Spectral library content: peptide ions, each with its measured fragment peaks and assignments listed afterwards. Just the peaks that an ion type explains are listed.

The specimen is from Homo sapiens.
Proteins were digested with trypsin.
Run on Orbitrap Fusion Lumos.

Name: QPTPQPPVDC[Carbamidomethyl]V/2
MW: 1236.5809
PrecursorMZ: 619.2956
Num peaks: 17
101.071 184 a1
118.087 364 y1
133.043 524 Imm-C(cam)
226.119 493 b2
260.106 231 y2-H2O
278.118 949 y2
294.181 215 internal-PPV
327.167 319 b3
375.133 193 y3-H2O
393.145 277 y3
409.209 999 internal-PPVD
424.219 286 b4
534.273 463 b5-H2O
552.282 685 b5
686.320 581 y6
828.432 262 b8-NH3
845.456 432 b8
Match confidence: high

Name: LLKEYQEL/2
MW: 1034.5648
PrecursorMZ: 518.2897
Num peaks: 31
101.071 74 Imm-Q
102.055 214 Imm-E
132.102 591 y1
136.076 289 Imm-Y
199.181 999 a2
227.176 271 b2
242.187 53 internal-LK
243.135 791 y2-H2O
258.109 63 internal-QE
261.145 75 y2
292.130 116 internal-YQ
355.272 52 b3
371.190 92 y3-H2O
388.225 60 b6++
389.203 38 y3
421.174 103 internal-EYQ
466.304 112 b4-H2O
484.316 177 b4
549.268 143 internal-KEYQ
619.385 37 a5
647.379 134 b5
757.433 55 b6-H2O
758.416 96 b6-NH3
775.442 256 b6
791.396 215 y6-H2O
792.386 267 y6-NH3
809.406 784 y6
886.474 51 b7-H2O
887.458 121 b7-NH3
904.480 259 b7
922.490 295 y7
Match confidence: high

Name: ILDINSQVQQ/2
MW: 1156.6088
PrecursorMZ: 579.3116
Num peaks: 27
101.071 303 Imm-Q
130.050 566 y1-NH3
147.077 999 y1
199.181 697 a2
201.125 147 internal-LD-CO
216.098 119 internal-SQ
227.176 385 b2
228.135 290 internal-IN
229.118 78 internal-LD
257.125 516 y2-H2O
258.108 542 y2-NH3
275.135 256 y2
315.166 98 internal-INS
330.141 152 internal-NSQ
342.203 411 b3
343.161 140 internal-DIN
357.178 75 y3-NH3
429.208 113 internal-NSQV
443.227 75 internal-INSQ
456.244 69 internal-LDIN
569.330 99 b5
656.365 86 b6
766.406 75 b7-H2O
767.391 145 b7-NH3
784.426 160 b7
866.462 76 b8-NH3
883.486 69 b8
Match confidence: high

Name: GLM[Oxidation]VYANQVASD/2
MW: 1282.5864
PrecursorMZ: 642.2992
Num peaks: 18
101.071 131 Imm-Q
104.053 99 Imm-M
134.044 170 y1
136.075 212 Imm-Y
143.118 137 a2
171.113 162 b2
203.066 155 y2-H2O
221.077 999 y2
274.103 148 y3-H2O
292.113 190 y3
314.146 131 internal-ANQ
318.148 562 b3
413.213 168 internal-ANQV
417.217 142 b4
651.318 187 b6
748.341 112 b7-NH3
765.361 107 b7
893.424 359 b8
Match confidence: high

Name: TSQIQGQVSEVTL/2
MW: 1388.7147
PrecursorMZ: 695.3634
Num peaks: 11
101.071 452 Imm-Q
132.102 143 y1
189.086 118 b2
215.138 206 y2-H2O
233.150 999 y2
299.137 137 b3-H2O
317.147 339 b3
430.231 156 b4
743.365 140 b7
842.440 154 b8
1058.497 129 b10
Match confidence: high